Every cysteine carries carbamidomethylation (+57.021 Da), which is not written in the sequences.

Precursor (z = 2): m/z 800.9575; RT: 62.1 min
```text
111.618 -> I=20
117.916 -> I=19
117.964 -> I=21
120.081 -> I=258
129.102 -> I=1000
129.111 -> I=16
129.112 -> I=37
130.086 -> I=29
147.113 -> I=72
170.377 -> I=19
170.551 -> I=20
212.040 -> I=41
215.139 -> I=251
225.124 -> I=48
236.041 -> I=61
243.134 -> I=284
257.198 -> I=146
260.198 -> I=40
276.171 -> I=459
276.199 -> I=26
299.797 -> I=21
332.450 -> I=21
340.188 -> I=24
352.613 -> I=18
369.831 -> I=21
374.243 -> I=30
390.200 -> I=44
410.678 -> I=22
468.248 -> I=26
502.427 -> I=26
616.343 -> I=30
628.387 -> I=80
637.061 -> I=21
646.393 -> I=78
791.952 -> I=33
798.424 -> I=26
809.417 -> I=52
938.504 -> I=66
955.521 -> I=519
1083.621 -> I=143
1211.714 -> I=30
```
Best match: ELFKKPLEQNNIK
Assignment confidence: very high
Monoisotopic mass: 1599.8984 Da; Error: +1.3 ppm; Intensity explained: 88%; Bond coverage: 8 of 12; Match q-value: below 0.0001; Taxon: Leishmania tarentolae
Fragment matches:
  120.081 Imm-F
  129.102 y1-H2O
  130.086 y1-NH3
  147.113 y1
  215.139 a2
  225.124 b2-H2O
  243.134 b2
  257.198 int. KK
  260.198 y2
  276.171 int. FK
  340.188 int. PLE
  374.243 y3
  390.200 b3
  468.248 int. PLEQ
  616.343 y5
  628.387 b5-H2O
  646.393 b5
  791.952 prec-H2O++
  938.504 y8-NH3
  955.521 y8
  1083.621 y9
  1211.714 y10

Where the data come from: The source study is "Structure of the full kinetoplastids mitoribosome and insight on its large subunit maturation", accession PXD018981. Species listed for the study: Leishmania tarentolae and Trypanosoma cruzi cruzi. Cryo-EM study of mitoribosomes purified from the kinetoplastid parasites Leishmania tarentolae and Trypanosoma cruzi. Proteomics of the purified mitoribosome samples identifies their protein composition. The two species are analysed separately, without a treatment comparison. The digesting enzyme was trypsin. Precursors were fragmented using HCD; instrument: Q Exactive.